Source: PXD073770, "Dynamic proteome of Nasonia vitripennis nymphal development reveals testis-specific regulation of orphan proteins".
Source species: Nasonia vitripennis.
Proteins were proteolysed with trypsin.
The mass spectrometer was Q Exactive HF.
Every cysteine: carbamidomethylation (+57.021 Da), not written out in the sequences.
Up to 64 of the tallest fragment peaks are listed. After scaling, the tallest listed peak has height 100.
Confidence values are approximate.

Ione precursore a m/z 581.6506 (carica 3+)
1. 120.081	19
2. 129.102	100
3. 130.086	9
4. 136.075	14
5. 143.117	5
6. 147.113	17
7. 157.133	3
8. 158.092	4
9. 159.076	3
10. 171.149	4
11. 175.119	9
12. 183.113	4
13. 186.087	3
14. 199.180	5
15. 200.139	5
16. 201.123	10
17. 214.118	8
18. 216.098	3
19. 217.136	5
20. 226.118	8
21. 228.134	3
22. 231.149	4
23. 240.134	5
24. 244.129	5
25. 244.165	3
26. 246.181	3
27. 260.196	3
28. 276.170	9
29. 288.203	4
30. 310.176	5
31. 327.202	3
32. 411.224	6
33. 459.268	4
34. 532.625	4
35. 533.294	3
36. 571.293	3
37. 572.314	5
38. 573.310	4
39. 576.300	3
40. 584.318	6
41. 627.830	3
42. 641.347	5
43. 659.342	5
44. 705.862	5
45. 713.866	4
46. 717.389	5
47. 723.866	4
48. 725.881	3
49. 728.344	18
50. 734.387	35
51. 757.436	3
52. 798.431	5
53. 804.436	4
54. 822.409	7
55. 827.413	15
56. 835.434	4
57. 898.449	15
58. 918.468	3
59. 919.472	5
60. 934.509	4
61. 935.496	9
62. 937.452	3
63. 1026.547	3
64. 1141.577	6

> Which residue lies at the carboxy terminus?
Lysine, K.

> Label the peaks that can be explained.
y1 +K (147.113), y2 +Y (310.176), y3 +T (411.224), y6 +STE (728.344), y7 +V (827.413), y8 +A (898.449), y9 +K (1026.547), y10 +D (1141.577), y10(2+) (571.293), y11(2+) +L (627.830), y14(2+) +GGV (734.387), y15(2+) +K (798.431), y15(3+) (532.625), b2 +FK (276.170), b7 (717.389), y1-H2O (129.102), y1-NH3 (130.086), y14-NH3(2+) (725.881), b3-H2O(2+) (158.092), int GGV (214.118), int GGVL (327.202), Imm-F (120.081), Imm-Y (136.075)

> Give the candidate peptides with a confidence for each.
FKGGVLDKAVSTETYK
ID confidence: 99%